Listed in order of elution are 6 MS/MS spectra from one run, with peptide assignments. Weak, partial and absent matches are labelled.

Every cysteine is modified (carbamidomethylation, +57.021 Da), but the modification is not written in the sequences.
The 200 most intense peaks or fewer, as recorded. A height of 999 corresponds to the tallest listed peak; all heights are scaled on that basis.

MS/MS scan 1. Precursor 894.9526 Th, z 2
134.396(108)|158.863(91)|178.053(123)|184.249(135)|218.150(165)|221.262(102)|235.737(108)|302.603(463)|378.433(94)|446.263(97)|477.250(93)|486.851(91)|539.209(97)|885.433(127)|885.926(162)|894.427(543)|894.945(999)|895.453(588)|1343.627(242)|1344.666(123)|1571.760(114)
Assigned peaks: 218.150 = y2 | 446.263 = y4 | 477.250 = b9-18^2 | 1343.627 = b12 | 1571.760 = b14
Shortlist: {"LREVGVETSQEDVEAK": "60%"}
Measured neutral mass: 1787.891 Da

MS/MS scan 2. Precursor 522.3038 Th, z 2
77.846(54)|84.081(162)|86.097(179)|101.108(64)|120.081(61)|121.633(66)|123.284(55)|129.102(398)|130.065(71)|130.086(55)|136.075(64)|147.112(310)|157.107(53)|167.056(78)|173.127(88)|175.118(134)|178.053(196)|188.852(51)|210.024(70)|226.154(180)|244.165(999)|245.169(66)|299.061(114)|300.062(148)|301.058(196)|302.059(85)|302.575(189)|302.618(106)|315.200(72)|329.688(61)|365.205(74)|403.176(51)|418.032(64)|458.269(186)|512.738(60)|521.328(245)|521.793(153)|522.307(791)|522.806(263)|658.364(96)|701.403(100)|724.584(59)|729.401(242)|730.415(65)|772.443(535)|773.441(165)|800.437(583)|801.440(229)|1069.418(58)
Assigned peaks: 84.081 = K-17 immonium | 86.097 = L/I immonium | 101.108 = K immonium | 120.081 = F immonium | 129.102 = y1-18 | 130.086 = y1-17 | 147.112 = y1 | 226.154 = y2-18 | 244.165 = y2 | 245.169 = y2 iso1 | 315.200 = y3 | 329.688 = b6^2 | 365.205 = b7^2 | 658.364 = b6 | 701.403 = a7 | 729.401 = b7 | 772.443 = a8 | 773.441 = a8 iso1 | 800.437 = b8 | 801.440 = b8 iso1
Shortlist: {"RSIGPFAAPK": "90%"}
Calculated monoisotopic mass: 1042.5924 Da
Bond coverage: 4 of 9
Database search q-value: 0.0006
Protein's organism: Aspergillus brasiliensis
Measured neutral mass: 1042.593 Da

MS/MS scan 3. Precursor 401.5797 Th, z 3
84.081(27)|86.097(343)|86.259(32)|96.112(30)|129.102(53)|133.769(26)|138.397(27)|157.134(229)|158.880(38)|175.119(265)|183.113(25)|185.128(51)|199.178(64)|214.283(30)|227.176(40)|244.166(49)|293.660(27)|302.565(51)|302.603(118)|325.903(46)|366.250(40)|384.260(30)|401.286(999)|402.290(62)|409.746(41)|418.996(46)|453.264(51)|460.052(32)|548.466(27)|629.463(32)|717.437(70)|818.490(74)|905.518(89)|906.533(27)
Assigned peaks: 84.081 = K-17 immonium | 86.097 = L/I immonium | 129.102 = y1-18 | 157.134 = a2 | 185.128 = b2 | 227.176 = int. LI | 244.166 = y2 | 409.746 = y7^2 | 453.264 = y8^2 | 717.437 = y6 | 818.490 = y7 | 905.518 = y8
Shortlist: {"ALISTGFRLPK": "99%"}
Calculated monoisotopic mass: 1201.7183 Da
Bond coverage: 5 of 10
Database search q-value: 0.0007
Protein's organism: Aspergillus brasiliensis
Measured neutral mass: 1201.717 Da

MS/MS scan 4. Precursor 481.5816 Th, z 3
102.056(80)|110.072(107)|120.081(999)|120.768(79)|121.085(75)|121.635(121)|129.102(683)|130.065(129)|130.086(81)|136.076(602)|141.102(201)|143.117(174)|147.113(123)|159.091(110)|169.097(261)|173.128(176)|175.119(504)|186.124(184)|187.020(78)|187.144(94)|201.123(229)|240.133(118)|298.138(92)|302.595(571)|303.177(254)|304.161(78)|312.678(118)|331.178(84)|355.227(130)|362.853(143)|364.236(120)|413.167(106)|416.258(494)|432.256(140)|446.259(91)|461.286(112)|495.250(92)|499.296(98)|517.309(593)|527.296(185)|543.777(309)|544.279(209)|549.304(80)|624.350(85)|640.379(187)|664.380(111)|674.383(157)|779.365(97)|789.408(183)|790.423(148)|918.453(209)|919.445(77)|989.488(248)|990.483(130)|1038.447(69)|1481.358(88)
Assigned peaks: 120.081 = F immonium | 121.085 = F immonium iso1 | 136.076 = Y immonium | 169.097 = b2-17 | 173.128 = int. SL-28 | 175.119 = y1 | 186.124 = b2 | 201.123 = int. SL | 303.177 = y2 | 331.178 = b3-18 | 416.258 = y3 | 495.250 = y8-18^2 | 499.296 = y4-18 | 517.309 = y4 | 549.304 = b5 | 664.380 = y5 | 779.365 = b7
Shortlist: {"GKYSLDDFTLQR": "99%"}
Calculated monoisotopic mass: 1441.7201 Da
Bond coverage: 7 of 11
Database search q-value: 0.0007
Protein's organism: Aspergillus brasiliensis
Measured neutral mass: 1441.723 Da

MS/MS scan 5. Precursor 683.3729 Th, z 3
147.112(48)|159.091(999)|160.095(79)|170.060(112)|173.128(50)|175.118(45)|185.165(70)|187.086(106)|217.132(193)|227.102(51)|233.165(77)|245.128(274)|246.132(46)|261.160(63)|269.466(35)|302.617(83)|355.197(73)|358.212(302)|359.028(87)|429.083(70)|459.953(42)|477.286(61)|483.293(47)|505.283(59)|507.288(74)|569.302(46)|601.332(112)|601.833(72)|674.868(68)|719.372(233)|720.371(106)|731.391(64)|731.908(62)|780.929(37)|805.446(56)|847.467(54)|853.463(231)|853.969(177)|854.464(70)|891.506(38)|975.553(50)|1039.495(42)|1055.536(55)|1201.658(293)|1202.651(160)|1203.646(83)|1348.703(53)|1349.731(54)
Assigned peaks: 147.112 = y1 | 159.091 = W immonium | 160.095 = W immonium iso1 | 217.132 = int. PF-28 | 227.102 = int. PE | 233.165 = int. FL-28 | 245.128 = int. PF | 246.132 = int. PF iso1 | 261.160 = int. FL | 355.197 = int. PEK | 358.212 = int. PFL | 483.293 = int. PEKK | 505.283 = int. PFLF | 507.288 = y4 | 601.332 = b10^2 | 601.833 = b10^2 iso1 | 674.868 = y11^2 | 719.372 = y6 | 720.371 = y6 iso1 | 847.467 = y7 | 853.463 = y14^2 | 853.969 = y14^2 iso1 | 854.464 = y14^2 iso2 | 975.553 = y8 | 1055.536 = b9-18 | 1201.658 = b10 | 1202.651 = b10 iso1 | 1203.646 = b10 iso2 | 1348.703 = y11
Shortlist: {"GVWPFLFPEKKPDFNVK": "90%"}
Calculated monoisotopic mass: 2047.0931 Da
Bond coverage: 7 of 16
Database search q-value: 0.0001
Protein's organism: Aspergillus brasiliensis
Measured neutral mass: 2047.097 Da

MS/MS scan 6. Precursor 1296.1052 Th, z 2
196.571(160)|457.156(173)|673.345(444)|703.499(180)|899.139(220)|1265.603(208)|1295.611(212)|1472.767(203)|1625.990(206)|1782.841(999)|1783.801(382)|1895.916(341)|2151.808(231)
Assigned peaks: 673.345 = y5 | 1782.841 = y15 | 1895.916 = y16
Shortlist: {"CTTFWLPDTFGYSTQIPQICR": "60%"}
Measured neutral mass: 2590.196 Da

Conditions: The biological material was derived from Aspergillus brasiliensis CBS 101740. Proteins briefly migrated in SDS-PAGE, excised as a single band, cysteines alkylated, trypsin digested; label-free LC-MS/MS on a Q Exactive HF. Recorded for this sample: strain: CBS 101740; material: conidia; treatment: untreated control; dose: 0 J/cm2. Digestion was done with trypsin. What were the spectra measured on? Q Exactive HF.